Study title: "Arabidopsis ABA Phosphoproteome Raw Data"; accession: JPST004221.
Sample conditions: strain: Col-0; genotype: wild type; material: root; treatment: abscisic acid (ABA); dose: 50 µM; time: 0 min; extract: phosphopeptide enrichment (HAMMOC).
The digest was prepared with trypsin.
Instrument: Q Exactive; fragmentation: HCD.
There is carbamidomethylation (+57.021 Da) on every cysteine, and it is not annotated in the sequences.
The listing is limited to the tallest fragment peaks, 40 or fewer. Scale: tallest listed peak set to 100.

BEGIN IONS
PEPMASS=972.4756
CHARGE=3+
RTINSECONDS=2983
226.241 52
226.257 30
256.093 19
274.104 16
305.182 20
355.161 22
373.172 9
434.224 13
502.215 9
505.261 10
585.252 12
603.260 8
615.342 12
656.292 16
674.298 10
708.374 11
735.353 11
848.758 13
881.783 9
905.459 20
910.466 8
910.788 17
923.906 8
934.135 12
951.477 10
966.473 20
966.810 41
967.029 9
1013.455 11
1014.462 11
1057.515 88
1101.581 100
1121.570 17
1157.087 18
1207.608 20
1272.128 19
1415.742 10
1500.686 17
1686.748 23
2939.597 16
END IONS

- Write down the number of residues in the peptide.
  Length: 30 residues.

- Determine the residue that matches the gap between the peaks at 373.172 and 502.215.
  Observed difference: 129.043. Matching residue: glutamate (E). Residue mass: 129.043.

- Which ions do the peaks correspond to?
  305.182	y3
434.224	y4
505.261	y5
735.353	y7
905.459	y9
1101.581	y11
615.342	y12^2+
1415.742	y14
708.374	y14^2+
951.477	y20^2+
1057.515	y22^2+
1121.570	y23^2+
1157.087	y24^2+
1207.608	y25^2+
1272.128	y26^2+
934.135	y29^3+
274.104	b3
373.172	b4
502.215	b5
603.260	b6
674.298	b7
1500.686	b16
1686.748	b18
256.093	b3-H2O
355.161	b4-H2O
585.252	b6-H2O
656.292	b7-H2O
966.473	precursor-H2O^3+
966.810	precursor-NH3^3+

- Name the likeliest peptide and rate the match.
  DASVETAKPDAAASGEGEKPVAVTEAEGTK (confidence 99%)